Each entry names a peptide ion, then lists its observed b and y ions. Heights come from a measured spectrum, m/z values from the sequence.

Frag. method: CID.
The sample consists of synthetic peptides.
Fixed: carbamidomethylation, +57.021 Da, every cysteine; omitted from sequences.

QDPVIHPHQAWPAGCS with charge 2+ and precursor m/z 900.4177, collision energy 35
778.875 : 999 <y14++>
491.192 : 790 <y5>
1110.479 : 292 <y10>
1309.644 : 271 <b11>
847.896 : 224 <b15++>
836.388 : 187 <y15++>
1247.537 : 166 <y11>
677.271 : 155 <y6>
553.298 : 93 <b5>
739.370 : 88 <b13++>
876.367 : 82 <y8>
690.357 : 76 <b6>
1123.564 : 74 <b10>
787.410 : 65 <b7>
748.308 : 62 <y7>
767.881 : 53 <b14++>
1013.426 : 41 <y9>
680.814 : 38 <y12++>
655.325 : 34 <b11++>
1052.527 : 33 <b9>
624.272 : 29 <y11++>
1360.621 : 29 <y12>
730.349 : 26 <y13++>
924.469 : 24 <b8>
703.852 : 19 <b12++>
323.102 : 18 <y3>
1534.755 : 17 <b14>
394.139 : 16 <y4>
440.214 : 11 <b4>
507.217 : 11 <y9++>
1556.743 : 9 <y14>
1477.734 : 8 <b13>
562.286 : 6 <b10++>
341.146 : 5 <b3>
266.081 : 4 <y2>
1406.696 : 2 <b12>

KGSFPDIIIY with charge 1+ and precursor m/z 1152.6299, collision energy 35
971.556 : 999 <b9>
858.472 : 700 <b8>
745.388 : 354 <b7>
632.304 : 271 <b6>
733.413 : 91 <y6>
420.224 : 34 <b4>
880.482 : 32 <y7>
1024.535 : 25 <y9>
517.277 : 17 <b5>
521.333 : 6 <y4>
967.513 : 4 <y8>

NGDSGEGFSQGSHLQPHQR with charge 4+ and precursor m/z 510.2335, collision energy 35
501.765 : 999 <y8++>
584.612 : 815 <y16+++>
555.601 : 738 <y15+++>
493.580 : 692 <y13+++>
622.954 : 424 <y17+++>
637.821 : 268 <y11++>
530.276 : 244 <y9++>
641.961 : 203 <y18+++>
425.550 : 171 <y11+++>
739.866 : 139 <y13++>
537.289 : 106 <y4>
474.573 : 97 <y12+++>
617.216 : 68 <b7>
536.594 : 67 <y14+++>
594.305 : 66 <y10++>
172.072 : 59 <b2>
287.099 : 47 <b3>
711.355 : 43 <y12++>
374.131 : 39 <b4>
396.539 : 38 <y10+++>
269.148 : 32 <y4++>
832.898 : 26 <y15++>
458.249 : 23 <y7++>
353.853 : 20 <y9+++>
560.195 : 14 <b6>
431.152 : 12 <b5>
804.387 : 9 <y14++>
579.252 : 7 <b17+++>
260.149 : 5 <y6+++>
764.285 : 5 <b8>
440.236 : 5 <y3>
621.938 : 5 <b18+++>
303.178 : 4 <y2>
389.720 : 4 <y6++>
305.835 : 4 <y7+++>
665.348 : 4 <y5>
751.319 : 3 <b15++>
333.178 : 3 <y5++>
630.747 : 3 <b13++>
876.414 : 3 <y16++>
687.289 : 3 <b14++>
175.119 : 3 <y1>
962.438 : 2 <y18++>
851.317 : 1 <b9>
1059.544 : 1 <y9>
179.768 : 1 <y4+++>
1002.523 : 1 <y8>
932.404 : 1 <b18++>
147.417 : 1 <y3+++>
868.375 : 1 <b17++>
1123.429 : 1 <b12>

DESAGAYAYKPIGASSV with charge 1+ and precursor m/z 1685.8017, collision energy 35
758.441 : 999 <y8>
630.346 : 672 <y7>
928.368 : 524 <b9>
765.305 : 444 <b8>
992.541 : 430 <y10>
921.504 : 416 <y9>
1570.775 : 307 <y16>
1155.604 : 231 <y11>
1266.600 : 227 <b12>
1441.732 : 202 <y15>
694.268 : 172 <b7>
1283.663 : 168 <y13>
1153.516 : 133 <b11>
1056.463 : 122 <b10>
1394.659 : 106 <b14>
531.205 : 92 <b6>
1354.700 : 90 <y14>
1481.691 : 59 <b15>
1226.642 : 58 <y12>
1568.723 : 54 <b16>
1323.622 : 53 <b13>
533.293 : 37 <y6>

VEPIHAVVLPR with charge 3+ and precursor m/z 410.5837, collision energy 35
229.118 : 999 <b2>
484.324 : 108 <y4>
565.838 : 108 <y10++>
654.430 : 52 <y6>
583.393 : 52 <y5>
385.256 : 45 <y3>
272.172 : 39 <y2>
324.179 : 34 <b6++>
288.661 : 18 <b5++>
791.489 : 18 <y7>
452.790 : 18 <y8++>
576.314 : 14 <b5>
647.351 : 10 <b6>
327.719 : 9 <y6++>
242.666 : 8 <y4++>
175.119 : 5 <y1>
746.420 : 5 <b7>
326.171 : 5 <b3>
479.790 : 4 <b9++>
193.132 : 3 <y3++>
292.200 : 3 <y5++>
439.255 : 2 <b4>
845.488 : 2 <b8>
136.589 : 2 <y2++>
904.573 : 1 <y8>
958.572 : 1 <b9>

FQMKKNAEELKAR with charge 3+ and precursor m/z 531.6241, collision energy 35
659.369 : 999 <y11++>
487.335 : 330 <y4>
616.378 : 320 <y5>
276.134 : 267 <b2>
593.849 : 242 <y10++>
374.251 : 194 <y3>
465.754 : 161 <y8++>
930.500 : 123 <y8>
745.420 : 120 <y6>
489.247 : 86 <b8++>
816.457 : 86 <y7>
246.156 : 83 <y2>
610.311 : 71 <b10++>
407.175 : 68 <b3>
408.732 : 60 <y7++>
674.358 : 55 <b11++>
175.119 : 51 <y1>
723.398 : 49 <y12++>
1058.595 : 49 <y9>
553.769 : 48 <b9++>
389.207 : 42 <b6++>
244.171 : 39 <y4++>
663.365 : 34 <b5>
373.214 : 31 <y6++>
709.877 : 27 <b12++>
308.692 : 26 <y5++>
977.487 : 25 <b8>
424.726 : 20 <b7++>
777.408 : 19 <b6>
848.445 : 14 <b7>
1106.530 : 14 <b9>
535.270 : 7 <b4>
332.186 : 5 <b5++>
1219.614 : 5 <b10>
1186.690 : 3 <y10>
268.138 : 1 <b4++>
187.629 : 1 <y3++>

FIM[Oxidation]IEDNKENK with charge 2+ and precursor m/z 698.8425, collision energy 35
568.766 : 999 <y9++>
568.768 : 999 <b9++>
1136.525 : 587 <y9>
1136.529 : 587 <b9>
989.490 : 576 <y8>
876.406 : 532 <y7>
408.195 : 475 <b3>
632.336 : 386 <y5>
747.363 : 314 <y6>
261.156 : 293 <y2>
261.160 : 293 <b2>
625.308 : 196 <y10++>
625.790 : 196 <b10++>
521.279 : 188 <b4>
650.322 : 129 <b5>
765.349 : 127 <b6>
390.198 : 115 <y3>
1250.572 : 113 <b10>
518.293 : 56 <y4>
1007.487 : 37 <b8>
879.392 : 26 <b7>
495.249 : 22 <y8++>
504.247 : 17 <b8++>
438.707 : 14 <y7++>
374.185 : 11 <y6++>
1249.609 : 6 <y10>

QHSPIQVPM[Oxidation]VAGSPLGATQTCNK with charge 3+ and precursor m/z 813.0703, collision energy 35
824.395 : 999 <y16++>
1089.536 : 867 <y10>
790.421 : 839 <b7>
674.838 : 834 <b13++>
779.906 : 709 <b15++>
545.271 : 558 <y10++>
879.399 : 536 <y8>
602.811 : 403 <b11++>
843.935 : 370 <b17++>
1233.589 : 367 <y12>
751.340 : 365 <y6>
958.488 : 349 <b19++>
650.293 : 203 <y5>
775.869 : 196 <y15++>
894.459 : 181 <b18++>
567.292 : 180 <b10++>
691.352 : 178 <b6>
1089.028 : 174 <b21++>
723.364 : 174 <b14++>
522.234 : 173 <y4>
652.817 : 160 <y13++>
873.929 : 159 <y17++>
1348.668 : 156 <b13>
617.298 : 150 <y12++>
588.788 : 147 <y11++>
1009.012 : 145 <b20++>
1176.568 : 124 <y11>
517.758 : 115 <b9++>
1304.626 : 110 <y13>
421.186 : 101 <y3>
702.351 : 98 <y14++>
822.377 : 96 <y7>
1086.543 : 96 <y21++>
1204.614 : 92 <b11>
992.483 : 90 <y9>
1034.509 : 87 <b9>
1133.577 : 80 <b10>
937.959 : 78 <y18++>
631.322 : 68 <b12++>
563.294 : 66 <b5>
887.473 : 60 <b8>
444.240 : 57 <b8++>
1403.695 : 50 <y14>
1043.027 : 45 <y20++>
261.156 : 43 <y2>
376.174 : 38 <y6++>
1261.636 : 27 <b12>
353.157 : 27 <b3>
994.501 : 24 <y19++>
266.125 : 18 <b2>
346.180 : 13 <b6++>
440.203 : 10 <y8++>
282.150 : 8 <b5++>
1445.721 : 7 <b14>
1550.730 : 6 <y15>
450.210 : 6 <b4>
1558.805 : 4 <b15>
808.417 : 2 <b16++>

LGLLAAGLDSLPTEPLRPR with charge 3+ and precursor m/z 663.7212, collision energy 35
796.941 : 999 <y15++>
725.904 : 906 <y13++>
761.423 : 842 <y14++>
853.483 : 812 <y16++>
539.355 : 295 <b6>
938.536 : 196 <y18++>
640.852 : 194 <y11++>
483.280 : 170 <y8++>
284.197 : 166 <b3>
468.318 : 160 <b5>
697.394 : 134 <y12++>
910.025 : 128 <y17++>
583.338 : 88 <y10++>
397.281 : 83 <b4>
709.461 : 60 <b8>
911.520 : 58 <b10>
596.377 : 49 <b7>
824.488 : 33 <b9>
1024.604 : 19 <b11>
638.410 : 16 <y5>
319.708 : 14 <y5++>
541.357 : 13 <y4>
428.273 : 5 <y3>
859.496 : 5 <b17++>
272.172 : 5 <y2>
384.230 : 4 <y6++>
965.553 : 3 <y8>
1351.747 : 2 <b14>
767.452 : 2 <y6>
868.500 : 1 <y7>
434.754 : 1 <y7++>
1222.704 : 1 <b13>
1165.669 : 1 <y10>
908.022 : 1 <b18++>
1121.656 : 1 <b12>
214.640 : 1 <y3++>
1561.884 : 1 <b16>
1450.801 : 1 <y13>
1078.637 : 1 <y9>